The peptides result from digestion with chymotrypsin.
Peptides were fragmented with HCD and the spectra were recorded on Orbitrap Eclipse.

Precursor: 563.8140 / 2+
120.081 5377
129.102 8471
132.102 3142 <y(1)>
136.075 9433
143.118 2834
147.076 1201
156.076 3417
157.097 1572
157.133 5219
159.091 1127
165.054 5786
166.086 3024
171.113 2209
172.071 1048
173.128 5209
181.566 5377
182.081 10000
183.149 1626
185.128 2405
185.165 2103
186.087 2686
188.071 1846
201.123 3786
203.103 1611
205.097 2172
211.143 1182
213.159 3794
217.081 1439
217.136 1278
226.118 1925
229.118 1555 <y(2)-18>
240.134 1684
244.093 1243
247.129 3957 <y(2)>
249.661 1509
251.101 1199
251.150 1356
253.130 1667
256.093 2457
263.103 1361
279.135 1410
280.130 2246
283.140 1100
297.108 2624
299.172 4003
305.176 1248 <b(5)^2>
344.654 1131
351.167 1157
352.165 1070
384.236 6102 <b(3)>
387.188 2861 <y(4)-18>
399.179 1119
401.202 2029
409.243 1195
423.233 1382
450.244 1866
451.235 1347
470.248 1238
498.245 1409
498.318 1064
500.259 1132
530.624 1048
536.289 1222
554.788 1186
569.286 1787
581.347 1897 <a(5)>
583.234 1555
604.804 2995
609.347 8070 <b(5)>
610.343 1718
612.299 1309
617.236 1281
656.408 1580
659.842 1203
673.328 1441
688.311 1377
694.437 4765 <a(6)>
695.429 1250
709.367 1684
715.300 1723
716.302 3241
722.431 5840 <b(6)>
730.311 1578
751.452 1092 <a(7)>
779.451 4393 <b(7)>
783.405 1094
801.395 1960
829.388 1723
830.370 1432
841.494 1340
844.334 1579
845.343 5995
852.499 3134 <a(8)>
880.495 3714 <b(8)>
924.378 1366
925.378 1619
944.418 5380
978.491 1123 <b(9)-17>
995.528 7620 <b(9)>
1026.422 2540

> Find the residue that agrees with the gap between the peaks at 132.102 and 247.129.
A difference of 115.027 is observed; it matches aspartate (D), residue mass 115.027.

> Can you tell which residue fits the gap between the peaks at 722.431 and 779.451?
Subtraction gives 57.020, which matches the residue mass of glycine (G) (57.021).

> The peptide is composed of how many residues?
10 residues in total.

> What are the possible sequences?
RLNPQLGTDI
Certainty: 0.99

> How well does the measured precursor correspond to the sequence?
By calculation the m/z is 563.8144, which means an error of -0.7 ppm.

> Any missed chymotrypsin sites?
Cleavage was missed after L2 and L6, for a total of 2.

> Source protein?
85/88 kDa calcium-independent phospholipase A2 (PLA2G6, O60733), residues 759 to 768.